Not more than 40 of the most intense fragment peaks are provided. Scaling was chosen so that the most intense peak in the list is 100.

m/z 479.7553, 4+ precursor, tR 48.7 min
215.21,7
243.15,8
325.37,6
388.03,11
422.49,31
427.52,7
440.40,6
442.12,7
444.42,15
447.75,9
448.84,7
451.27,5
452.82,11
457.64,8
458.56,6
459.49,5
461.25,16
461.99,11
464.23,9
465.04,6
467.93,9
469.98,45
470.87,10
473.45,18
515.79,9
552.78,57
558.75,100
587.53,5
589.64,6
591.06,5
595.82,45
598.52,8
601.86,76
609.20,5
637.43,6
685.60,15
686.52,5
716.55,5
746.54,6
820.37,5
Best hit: AVAEVSESTKAEAVAAVQR
Est. probability: 75%
Also possible: LEEAEKEAELHLTYLK (prob. 15%)
Another sequence also explains some of the peaks.
Measured neutral mass: 1914.992 Da
Marked peaks for the leading candidate: y8 2+ (422.49), b5 (469.98), b5 isotope (470.87), y4 (473.45), b12 2+ (601.86), b13 2+ (637.43)

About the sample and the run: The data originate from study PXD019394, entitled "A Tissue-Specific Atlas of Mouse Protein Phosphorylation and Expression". The specimen is from Mus musculus. Part of a tissue atlas of mouse protein expression and phosphorylation across nine tissues. These runs hold brain protein expression profiled by GeLC-MS, with 12 gel slices, and testis phosphoproteome profiled by SCX fractionation and IMAC enrichment, with 12 fractions each injected twice. Protease: trypsin. Instrument: LTQ Orbitrap (fragmentation by CID). Fragments were measured at unit resolution, so match them within 0.5 m/z.